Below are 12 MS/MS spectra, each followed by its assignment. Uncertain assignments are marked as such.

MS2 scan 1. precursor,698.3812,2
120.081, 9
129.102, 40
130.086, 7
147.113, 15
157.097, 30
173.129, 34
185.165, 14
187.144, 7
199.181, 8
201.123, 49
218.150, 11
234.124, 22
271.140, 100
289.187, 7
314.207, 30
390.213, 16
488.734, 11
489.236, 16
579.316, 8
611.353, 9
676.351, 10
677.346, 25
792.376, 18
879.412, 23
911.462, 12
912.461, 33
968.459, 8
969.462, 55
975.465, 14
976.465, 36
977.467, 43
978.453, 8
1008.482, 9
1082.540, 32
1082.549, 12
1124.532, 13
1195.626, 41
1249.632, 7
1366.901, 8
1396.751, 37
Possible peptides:
1. TVIIGGGDTATVAAK with a sodium ion in place of a proton (+21.982 Da); the site is not settled	0.90
From protein: Phosphoglycerate kinase (SMACR_03048, A0A8S8ZW14) | Location: 368-382 | Taxon: Sordaria macrospora | Neutral mass: 1394.748 Da
Explained peaks:
120.081, 9 unknown
129.102, 40 y1-H2O
130.086, 7 y1-NH3
147.113, 15 y1
157.097, 30 unknown
173.129, 34 a2
185.165, 14 unknown
187.144, 7 unknown
199.181, 8 unknown
201.123, 49 b2
218.150, 11 y2
234.124, 22 unknown
271.140, 100 unknown
289.187, 7 y3
314.207, 30 b3
390.213, 16 unknown
488.734, 11 unknown
489.236, 16 unknown
579.316, 8 unknown
611.353, 9 unknown
676.351, 10 unknown
677.346, 25 unknown
792.376, 18 unknown
879.412, 23 unknown
911.462, 12 unknown
912.461, 33 unknown
968.459, 8 unknown
969.462, 55 y11
975.465, 14 unknown
976.465, 36 unknown
977.467, 43 unknown
978.453, 8 unknown
1008.482, 9 unknown
1082.540, 32 unknown
1082.549, 12 y12
1124.532, 13 unknown
1195.626, 41 y13
1249.632, 7 b14
1366.901, 8 unknown
1396.751, 37 unknown

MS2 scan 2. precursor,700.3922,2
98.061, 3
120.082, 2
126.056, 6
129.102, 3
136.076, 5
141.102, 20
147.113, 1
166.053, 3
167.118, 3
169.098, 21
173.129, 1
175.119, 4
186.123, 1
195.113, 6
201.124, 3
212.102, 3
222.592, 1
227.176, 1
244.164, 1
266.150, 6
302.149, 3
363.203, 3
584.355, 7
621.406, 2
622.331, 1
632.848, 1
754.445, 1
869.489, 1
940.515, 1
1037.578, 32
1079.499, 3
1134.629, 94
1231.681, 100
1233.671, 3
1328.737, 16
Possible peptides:
1. APPPPAD(+57.02)LPLAQR	0.65
Neutral mass: 1398.770 Da
Explained peaks:
98.061, 3 unknown
120.082, 2 unknown
126.056, 6 unknown
129.102, 3 unknown
136.076, 5 unknown
141.102, 20 a2
147.113, 1 unknown
166.053, 3 unknown
167.118, 3 int(PP-CO)
169.098, 21 b2
173.129, 1 unknown
175.119, 4 y1
186.123, 1 unknown
195.113, 6 int(PP)
201.124, 3 unknown
212.102, 3 unknown
222.592, 1 unknown
227.176, 1 unknown
244.164, 1 unknown
266.150, 6 b3
302.149, 3 unknown
363.203, 3 b4
584.355, 7 y5
621.406, 2 unknown
622.331, 1 unknown
632.848, 1 unknown
754.445, 1 unknown
869.489, 1 y7
940.515, 1 y8
1037.578, 32 y9
1079.499, 3 unknown
1134.629, 94 y10
1231.681, 100 y11
1233.671, 3 unknown
1328.737, 16 y12

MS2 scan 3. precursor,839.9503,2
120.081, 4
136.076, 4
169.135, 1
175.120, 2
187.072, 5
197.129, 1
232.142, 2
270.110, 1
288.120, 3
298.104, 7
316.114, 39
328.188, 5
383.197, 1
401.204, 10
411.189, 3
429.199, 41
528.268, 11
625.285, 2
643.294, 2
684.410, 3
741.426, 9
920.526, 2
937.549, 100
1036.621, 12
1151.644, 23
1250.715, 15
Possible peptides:
1. (+27.99)-TGEIVDVPVGPELLGR	0.80
2. T(+27.99)GEIVDVPVGPELLGR	0.10
Too few site-determining ions to place the modification firmly.
From protein: ATP synthase subunit alpha (SMACR_05959, A0A8S8ZW40) | Location: 132-147 | Taxon: Sordaria macrospora | Neutral mass: 1677.886 Da
Explained peaks (first sequence):
120.081, 4 unknown
136.076, 4 unknown
169.135, 1 int(VP-CO)
175.120, 2 y1
187.072, 5 b2
197.129, 1 int(VP)
232.142, 2 y2
270.110, 1 unknown
288.120, 3 a3
298.104, 7 b3-H2O
316.114, 39 b3
328.188, 5 int(IVD)
383.197, 1 int(VGPE)
401.204, 10 a4
411.189, 3 b4-H2O
429.199, 41 b4
528.268, 11 b5
625.285, 2 b6-H2O
643.294, 2 b6
684.410, 3 y6
741.426, 9 y7
920.526, 2 y9-NH3
937.549, 100 y9
1036.621, 12 y10
1151.644, 23 y11
1250.715, 15 y12

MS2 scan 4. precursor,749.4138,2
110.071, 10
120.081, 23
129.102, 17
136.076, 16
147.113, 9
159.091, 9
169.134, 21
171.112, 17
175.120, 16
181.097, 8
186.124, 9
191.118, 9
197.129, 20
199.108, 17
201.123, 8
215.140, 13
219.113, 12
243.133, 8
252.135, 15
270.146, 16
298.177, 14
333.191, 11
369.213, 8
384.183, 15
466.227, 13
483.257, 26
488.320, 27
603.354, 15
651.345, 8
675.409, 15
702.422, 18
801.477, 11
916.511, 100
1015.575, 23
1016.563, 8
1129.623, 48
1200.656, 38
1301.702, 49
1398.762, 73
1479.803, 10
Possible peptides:
1. VPTANVS(+27.99)VVDLTVR	0.90
Modified residues: formylation on S7 | Backbone bonds with an ion: 11 of 13 | From protein: Glyceraldehyde-3-phosphate dehydrogenase (GPD, Q8WZN0) | Location: 234-247 | Taxon: Sordaria macrospora | Neutral mass: 1496.813 Da | Order taken from the database: L11-V13
Explained peaks:
110.071, 10 unknown
120.081, 23 unknown
129.102, 17 unknown
136.076, 16 unknown
147.113, 9 unknown
159.091, 9 unknown
169.134, 21 a2
171.112, 17 int(PT-CO)
175.120, 16 y1
181.097, 8 int(PT-H2O)
186.124, 9 unknown
191.118, 9 unknown
197.129, 20 b2
199.108, 17 int(PT)
201.123, 8 int(TV)
215.140, 13 int(LT)
219.113, 12 unknown
243.133, 8 unknown
252.135, 15 int(PTA-H2O)
270.146, 16 int(PTA)
298.177, 14 b3
333.191, 11 unknown
369.213, 8 b4
384.183, 15 unknown
466.227, 13 b5-NH3
483.257, 26 b5
488.320, 27 y4
603.354, 15 y5
651.345, 8 unknown
675.409, 15 unknown
702.422, 18 y6
801.477, 11 y7
916.511, 100 y8
1015.575, 23 y9
1016.563, 8 unknown
1129.623, 48 y10
1200.656, 38 y11
1301.702, 49 y12
1398.762, 73 y13
1479.803, 10 unknown

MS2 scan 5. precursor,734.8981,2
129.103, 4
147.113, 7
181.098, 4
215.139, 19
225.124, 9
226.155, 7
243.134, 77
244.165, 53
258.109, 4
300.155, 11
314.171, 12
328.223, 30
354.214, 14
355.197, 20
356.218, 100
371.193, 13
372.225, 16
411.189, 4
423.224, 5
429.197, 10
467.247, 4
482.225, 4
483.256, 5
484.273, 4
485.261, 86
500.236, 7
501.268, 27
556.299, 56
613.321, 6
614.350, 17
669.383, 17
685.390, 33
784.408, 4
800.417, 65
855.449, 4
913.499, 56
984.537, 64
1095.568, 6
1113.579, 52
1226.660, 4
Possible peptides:
1. (+27.99)-TLLEAIDAIEQPK	0.90
Modified residues: formylation on the N-terminus | Backbone bonds with an ion: 11 of 12 | From protein: Elongation factor 1-alpha (TEF, Q09069) | Location: 226-238 | Taxon: Sordaria macrospora | Neutral mass: 1467.782 Da | Order taken from the database: T1-L2
Explained peaks:
129.103, 4 y1-H2O
147.113, 7 y1
181.098, 4 unknown
215.139, 19 a2
225.124, 9 b2-H2O
226.155, 7 y2-H2O
243.134, 77 b2
244.165, 53 y2
258.109, 4 int(EQ)
300.155, 11 int(AID)
314.171, 12 int(LEA)
328.223, 30 a3
354.214, 14 y3-H2O
355.197, 20 y3-NH3
356.218, 100 b3
371.193, 13 int(IEQ)
372.225, 16 y3
411.189, 4 unknown
423.224, 5 unknown
429.197, 10 int(EAID)
467.247, 4 b4-H2O
482.225, 4 unknown
483.256, 5 y4-H2O
484.273, 4 unknown
485.261, 86 b4
500.236, 7 unknown
501.268, 27 y4
556.299, 56 b5
613.321, 6 unknown
614.350, 17 y5
669.383, 17 b6
685.390, 33 y6
784.408, 4 b7
800.417, 65 y7
855.449, 4 b8
913.499, 56 y8
984.537, 64 y9
1095.568, 6 y10-H2O
1113.579, 52 y10
1226.660, 4 y11

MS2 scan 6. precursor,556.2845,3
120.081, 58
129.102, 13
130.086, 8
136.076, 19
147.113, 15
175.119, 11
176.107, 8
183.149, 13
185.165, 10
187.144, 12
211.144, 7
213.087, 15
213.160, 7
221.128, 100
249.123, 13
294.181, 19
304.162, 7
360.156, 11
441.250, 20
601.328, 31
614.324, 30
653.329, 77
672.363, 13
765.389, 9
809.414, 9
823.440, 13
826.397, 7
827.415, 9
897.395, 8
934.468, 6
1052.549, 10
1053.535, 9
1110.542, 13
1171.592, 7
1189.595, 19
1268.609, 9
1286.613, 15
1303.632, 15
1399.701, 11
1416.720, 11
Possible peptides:
1. LHFFM(+15.99)VGFAPLTS(+27.99)R	0.25
2. LHFFM(+15.99)VGFAPLT(+27.99)SR	0.15
Too few site-determining ions to place the modification firmly.
Neutral mass: 1665.832 Da
Explained peaks (first sequence):
120.081, 58 imm. F
129.102, 13 unknown
130.086, 8 unknown
136.076, 19 unknown
147.113, 15 unknown
175.119, 11 y1
176.107, 8 unknown
183.149, 13 unknown
185.165, 10 unknown
187.144, 12 unknown
211.144, 7 unknown
213.087, 15 unknown
213.160, 7 unknown
221.128, 100 unknown
249.123, 13 unknown
294.181, 19 unknown
304.162, 7 unknown
360.156, 11 unknown
441.250, 20 unknown
601.328, 31 y5
614.324, 30 unknown
653.329, 77 unknown
672.363, 13 y6
765.389, 9 unknown
809.414, 9 unknown
823.440, 13 unknown
826.397, 7 unknown
827.415, 9 unknown
897.395, 8 unknown
934.468, 6 unknown
1052.549, 10 unknown
1053.535, 9 unknown
1110.542, 13 unknown
1171.592, 7 unknown
1189.595, 19 unknown
1268.609, 9 unknown
1286.613, 15 unknown
1303.632, 15 unknown
1399.701, 11 unknown
1416.720, 11 y12

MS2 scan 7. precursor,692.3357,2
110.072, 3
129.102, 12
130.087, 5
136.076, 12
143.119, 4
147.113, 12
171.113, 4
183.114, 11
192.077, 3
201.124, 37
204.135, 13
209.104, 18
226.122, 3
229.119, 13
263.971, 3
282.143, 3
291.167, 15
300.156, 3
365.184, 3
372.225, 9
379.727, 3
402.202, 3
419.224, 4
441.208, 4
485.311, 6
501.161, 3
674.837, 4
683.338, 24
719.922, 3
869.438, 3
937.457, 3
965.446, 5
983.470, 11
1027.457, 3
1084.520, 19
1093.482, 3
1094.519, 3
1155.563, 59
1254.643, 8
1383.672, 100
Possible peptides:
1. EVATNSELVQSGK, carrying a sodium ion in place of a proton (+21.982 Da) at an undetermined site	0.90
Neutral mass: 1382.657 Da
Explained peaks:
110.072, 3 unknown
129.102, 12 y1-H2O
130.087, 5 y1-NH3
136.076, 12 unknown
143.119, 4 int(VA-CO)
147.113, 12 y1
171.113, 4 int(VA)
183.114, 11 unknown
192.077, 3 unknown
201.124, 37 a2
204.135, 13 y2
209.104, 18 unknown
226.122, 3 unknown
229.119, 13 b2
263.971, 3 unknown
282.143, 3 b3-H2O
291.167, 15 y3
300.156, 3 b3
365.184, 3 unknown
372.225, 9 unknown
379.727, 3 unknown
402.202, 3 y4-NH3
419.224, 4 y4
441.208, 4 unknown
485.311, 6 unknown
501.161, 3 unknown
674.837, 4 unknown
683.338, 24 precursor-H2O++
719.922, 3 unknown
869.438, 3 y8
937.457, 3 a9
965.446, 5 b9
983.470, 11 y9
1027.457, 3 unknown
1084.520, 19 y10
1093.482, 3 unknown
1094.519, 3 unknown
1155.563, 59 y11
1254.643, 8 y12
1383.672, 100 precursor

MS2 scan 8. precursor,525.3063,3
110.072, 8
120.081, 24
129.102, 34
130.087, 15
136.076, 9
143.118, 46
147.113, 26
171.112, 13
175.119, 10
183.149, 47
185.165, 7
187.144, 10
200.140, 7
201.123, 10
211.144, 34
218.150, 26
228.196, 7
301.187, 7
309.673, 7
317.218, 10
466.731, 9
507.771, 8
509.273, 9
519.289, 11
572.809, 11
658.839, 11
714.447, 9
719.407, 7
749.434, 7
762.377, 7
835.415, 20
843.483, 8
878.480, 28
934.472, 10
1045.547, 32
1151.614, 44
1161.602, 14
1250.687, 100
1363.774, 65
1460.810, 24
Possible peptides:
1. LPLVGGH(+57.02)EGAGIVVAK	0.70
Neutral mass: 1572.897 Da
Explained peaks:
110.072, 8 imm. H
120.081, 24 unknown
129.102, 34 y1-H2O
130.087, 15 y1-NH3
136.076, 9 unknown
143.118, 46 int(GI-CO)
147.113, 26 y1
171.112, 13 int(GI)
175.119, 10 unknown
183.149, 47 a2
185.165, 7 unknown
187.144, 10 unknown
200.140, 7 y2-H2O
201.123, 10 y2-NH3
211.144, 34 b2
218.150, 26 y2
228.196, 7 unknown
301.187, 7 unknown
309.673, 7 unknown
317.218, 10 y3
466.731, 9 unknown
507.771, 8 unknown
509.273, 9 unknown
519.289, 11 y10++
572.809, 11 unknown
658.839, 11 unknown
714.447, 9 y8
719.407, 7 unknown
749.434, 7 unknown
762.377, 7 unknown
835.415, 20 unknown
843.483, 8 y9
878.480, 28 unknown
934.472, 10 unknown
1045.547, 32 b11
1151.614, 44 y12
1161.602, 14 unknown
1250.687, 100 y13
1363.774, 65 y14
1460.810, 24 y15

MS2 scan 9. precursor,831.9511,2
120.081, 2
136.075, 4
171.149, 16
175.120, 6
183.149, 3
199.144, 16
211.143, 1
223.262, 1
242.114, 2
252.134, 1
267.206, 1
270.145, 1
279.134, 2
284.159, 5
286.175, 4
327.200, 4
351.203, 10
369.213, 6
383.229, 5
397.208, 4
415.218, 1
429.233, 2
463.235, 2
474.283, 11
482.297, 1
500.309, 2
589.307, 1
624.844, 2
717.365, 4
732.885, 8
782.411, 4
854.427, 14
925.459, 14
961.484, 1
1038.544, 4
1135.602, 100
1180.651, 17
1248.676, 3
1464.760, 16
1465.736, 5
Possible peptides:
1. VVSQ(+0.98)LLTLMDGMKAR	0.80
Neutral mass: 1661.888 Da
Explained peaks:
120.081, 2 unknown
136.075, 4 unknown
171.149, 16 a2
175.120, 6 y1
183.149, 3 unknown
199.144, 16 b2
211.143, 1 unknown
223.262, 1 unknown
242.114, 2 unknown
252.134, 1 unknown
267.206, 1 unknown
270.145, 1 unknown
279.134, 2 unknown
284.159, 5 unknown
286.175, 4 b3
327.200, 4 unknown
351.203, 10 unknown
369.213, 6 unknown
383.229, 5 unknown
397.208, 4 b4-H2O
415.218, 1 b4
429.233, 2 int(VSQ(+0.98)L)
463.235, 2 unknown
474.283, 11 unknown
482.297, 1 unknown
500.309, 2 unknown
589.307, 1 unknown
624.844, 2 y11++
717.365, 4 unknown
732.885, 8 y13++
782.411, 4 y14++
854.427, 14 unknown
925.459, 14 unknown
961.484, 1 unknown
1038.544, 4 unknown
1135.602, 100 y10
1180.651, 17 unknown
1248.676, 3 y11
1464.760, 16 y13
1465.736, 5 unknown

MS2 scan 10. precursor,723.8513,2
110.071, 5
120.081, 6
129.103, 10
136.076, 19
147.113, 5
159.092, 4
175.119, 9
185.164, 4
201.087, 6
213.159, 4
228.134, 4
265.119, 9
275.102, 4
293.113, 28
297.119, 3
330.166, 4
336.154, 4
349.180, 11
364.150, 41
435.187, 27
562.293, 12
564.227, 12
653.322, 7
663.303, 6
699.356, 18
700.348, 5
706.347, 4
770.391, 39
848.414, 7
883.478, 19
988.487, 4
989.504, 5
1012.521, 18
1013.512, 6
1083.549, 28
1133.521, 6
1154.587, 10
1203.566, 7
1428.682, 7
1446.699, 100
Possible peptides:
1. (+27.99)-TYAAEIAHNVSSR	0.85
Modified residues: formylation on the N-terminus | Backbone bonds with an ion: 9 of 12 | From protein: 60S ribosomal protein L32 (SMACR_01898, A0A8S9A0Z9) | Location: 92-104 | Taxon: Sordaria macrospora | Neutral mass: 1445.688 Da | Order taken from the database: T1-Y2, N9-V10
Explained peaks:
110.071, 5 imm. H
120.081, 6 unknown
129.103, 10 unknown
136.076, 19 imm. Y
147.113, 5 unknown
159.092, 4 unknown
175.119, 9 y1
185.164, 4 unknown
201.087, 6 int(AE)
213.159, 4 unknown
228.134, 4 unknown
265.119, 9 a2
275.102, 4 b2-H2O
293.113, 28 b2
297.119, 3 unknown
330.166, 4 unknown
336.154, 4 a3
349.180, 11 y3
364.150, 41 b3
435.187, 27 b4
562.293, 12 y5
564.227, 12 b5
653.322, 7 unknown
663.303, 6 unknown
699.356, 18 y6
700.348, 5 unknown
706.347, 4 unknown
770.391, 39 y7
848.414, 7 unknown
883.478, 19 y8
988.487, 4 unknown
989.504, 5 unknown
1012.521, 18 y9
1013.512, 6 unknown
1083.549, 28 y10
1133.521, 6 unknown
1154.587, 10 y11
1203.566, 7 unknown
1428.682, 7 unknown
1446.699, 100 precursor

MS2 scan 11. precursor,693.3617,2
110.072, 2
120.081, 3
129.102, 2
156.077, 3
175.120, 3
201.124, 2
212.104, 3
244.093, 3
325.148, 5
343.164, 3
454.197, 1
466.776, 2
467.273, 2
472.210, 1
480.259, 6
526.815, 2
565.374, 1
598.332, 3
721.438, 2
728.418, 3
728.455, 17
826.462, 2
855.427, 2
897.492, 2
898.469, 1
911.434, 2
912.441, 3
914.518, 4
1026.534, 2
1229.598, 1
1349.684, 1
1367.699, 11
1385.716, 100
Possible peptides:
1. (+27.99)-QSVEADINGLRR	0.30
2. QS(+27.99)VEADINGLRR	0.05
Too few site-determining ions to place the modification firmly.
Neutral mass: 1384.709 Da
Explained peaks (first sequence):
110.072, 2 unknown
120.081, 3 unknown
129.102, 2 unknown
156.077, 3 unknown
175.120, 3 y1
201.124, 2 unknown
212.104, 3 unknown
244.093, 3 b2
325.148, 5 b3-H2O
343.164, 3 b3
454.197, 1 b4-H2O
466.776, 2 unknown
467.273, 2 unknown
472.210, 1 b4
480.259, 6 unknown
526.815, 2 unknown
565.374, 1 unknown
598.332, 3 unknown
721.438, 2 unknown
728.418, 3 unknown
728.455, 17 y6
826.462, 2 y7-NH3
855.427, 2 unknown
897.492, 2 y8-NH3
898.469, 1 unknown
911.434, 2 unknown
912.441, 3 unknown
914.518, 4 y8
1026.534, 2 y9-NH3
1229.598, 1 unknown
1349.684, 1 unknown
1367.699, 11 unknown
1385.716, 100 precursor

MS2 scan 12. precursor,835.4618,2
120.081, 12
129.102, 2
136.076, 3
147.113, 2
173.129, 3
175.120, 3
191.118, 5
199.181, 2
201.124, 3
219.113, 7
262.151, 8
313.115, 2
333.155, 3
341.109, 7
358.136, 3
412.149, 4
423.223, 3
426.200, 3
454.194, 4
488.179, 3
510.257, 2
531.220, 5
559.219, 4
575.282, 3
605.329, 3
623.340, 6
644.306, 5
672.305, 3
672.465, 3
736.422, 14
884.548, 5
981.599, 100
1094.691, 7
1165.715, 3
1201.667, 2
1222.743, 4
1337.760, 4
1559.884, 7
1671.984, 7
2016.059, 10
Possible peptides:
1. FANN(+0.98)GALPPDLSLIVK	0.99
Modified residues: deamidation on N4 | Backbone bonds with an ion: 9 of 15 | From protein: quinol--cytochrome-c reductase (SMACR_08476, A0A8S8ZGR1) | Location: 176-191 | Taxon: Sordaria macrospora | Neutral mass: 1668.909 Da | Order taken from the database: F1-A2, P9-D10, L11-V15
Explained peaks:
120.081, 12 imm. F
129.102, 2 y1-H2O
136.076, 3 unknown
147.113, 2 y1
173.129, 3 int(LS-CO)
175.120, 3 unknown
191.118, 5 a2
199.181, 2 unknown
201.124, 3 int(LS)
219.113, 7 b2
262.151, 8 unknown
313.115, 2 unknown
333.155, 3 b3
341.109, 7 unknown
358.136, 3 int(ANN(+0.98)G)
412.149, 4 unknown
423.223, 3 int(LPPD)
426.200, 3 unknown
454.194, 4 unknown
488.179, 3 b5-NH3
510.257, 2 int(PPDLS)
531.220, 5 unknown
559.219, 4 b6-NH3
575.282, 3 unknown
605.329, 3 unknown
623.340, 6 int(PPDLSL)
644.306, 5 unknown
672.305, 3 b7-NH3
672.465, 3 y6
736.422, 14 unknown
884.548, 5 y8
981.599, 100 y9
1094.691, 7 y10
1165.715, 3 y11
1201.667, 2 unknown
1222.743, 4 y12
1337.760, 4 y13
1559.884, 7 unknown
1671.984, 7 unknown
2016.059, 10 unknown

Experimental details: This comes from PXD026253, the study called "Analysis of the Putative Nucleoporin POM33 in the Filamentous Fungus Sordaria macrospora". Species sampled: Sordaria macrospora. The protease here was trypsin. MS/MS acquired on Q Exactive HF. Fragments with a clear isotope pattern were recalculated as singly charged ions.